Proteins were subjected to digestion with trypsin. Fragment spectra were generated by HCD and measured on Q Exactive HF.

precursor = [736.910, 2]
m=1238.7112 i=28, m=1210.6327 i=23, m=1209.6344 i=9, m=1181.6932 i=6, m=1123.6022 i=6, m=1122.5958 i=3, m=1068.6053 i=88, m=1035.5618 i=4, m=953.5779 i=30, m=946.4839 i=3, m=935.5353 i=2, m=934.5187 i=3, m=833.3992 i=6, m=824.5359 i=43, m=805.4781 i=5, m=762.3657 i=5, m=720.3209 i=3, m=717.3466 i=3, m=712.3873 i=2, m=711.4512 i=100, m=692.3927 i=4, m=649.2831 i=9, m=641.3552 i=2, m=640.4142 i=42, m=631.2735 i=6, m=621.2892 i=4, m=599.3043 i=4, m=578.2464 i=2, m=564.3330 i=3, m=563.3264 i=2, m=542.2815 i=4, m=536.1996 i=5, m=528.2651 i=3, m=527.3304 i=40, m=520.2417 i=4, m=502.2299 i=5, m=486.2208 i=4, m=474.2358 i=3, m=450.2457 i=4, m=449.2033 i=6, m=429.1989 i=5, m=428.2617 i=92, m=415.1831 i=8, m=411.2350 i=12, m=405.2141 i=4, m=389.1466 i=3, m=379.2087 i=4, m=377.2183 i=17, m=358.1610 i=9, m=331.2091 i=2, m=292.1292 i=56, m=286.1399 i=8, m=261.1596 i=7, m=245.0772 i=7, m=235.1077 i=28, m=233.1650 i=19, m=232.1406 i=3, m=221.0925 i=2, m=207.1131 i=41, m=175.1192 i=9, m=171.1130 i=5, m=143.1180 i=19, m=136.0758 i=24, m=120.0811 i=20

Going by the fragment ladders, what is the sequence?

Precursor (2+) at m/z 736.910: neutral mass 1471.805 Da.

y series, reading in from the C-terminus, initial value water plus a proton (19.018):
y1 175.1192: +156.1014 = R
y? 331.2091: +156.0899 = tentatively R, or G + V, order unknown
y? 428.2617: +97.0526 = P
y? 527.3304: +99.0687 = V
y? 640.4142: +113.0838 = L/I
y? 711.4512: +71.0370 = A
y? 824.5359: +113.0847 = L/I
y? 953.5779: +129.0420 = E
y? 1068.6053: +115.0274 = D
y? 1181.6932: +113.0879 = L/I
y? 1238.7112: +57.0180 = G
Final y -> MH+: 234.10 = tentatively A + Y, or F + S, or H + P, order unknown

b series, N-terminal end first, starting from the mass of a proton (1.007):
b2 235.1077: +234.1004 = tentatively A + Y, or F + S, or H + P, order unknown
b3 292.1292: +57.0215 = G
b4 405.2141: +113.0849 = L/I
b5 520.2417: +115.0276 = D
b6 649.2831: +129.0414 = E
b7 762.3657: +113.0826 = L/I
b8 833.3992: +71.0335 = A
b9 946.4839: +113.0847 = L/I

These steps get as far as [234.1004]GLDELALVP[156.0899]R, leaving the gaps open. L = Leu or Ile.

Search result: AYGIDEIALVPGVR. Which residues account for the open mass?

Gap 234.1004 -> AY (234.100)
Gap 156.0899 -> GV (156.090)
Peptide mass: 1471.803 Da (calculated).

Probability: 0.99
Ion assignments: 136.0758 = Imm-Y, 143.1180 = GI-CO internal, 171.1130 = GI internal, 175.1192 = y1, 207.1131 = a2, 221.0925 = YG internal, 235.1077 = b2, 245.0772 = DE internal, 286.1399 = GID internal, 292.1292 = b3, 331.2091 = y3, 358.1610 = IDE internal, 377.2183 = a4, 405.2141 = b4, 411.2350 = y4-NH3, 415.1831 = GIDE internal, 428.2617 = y4, 429.1989 = DEIA internal, 449.2033 = YGID internal, 502.2299 = b5-H2O, 520.2417 = b5, 527.3304 = y5, 621.2892 = a6, 631.2735 = b6-H2O, 640.4142 = y6, 649.2831 = b6, 711.4512 = y7, 762.3657 = b7, 824.5359 = y8, 833.3992 = b8, 946.4839 = b9, 953.5779 = y9, 1068.6053 = y10, 1181.6932 = y11, 1238.7112 = y12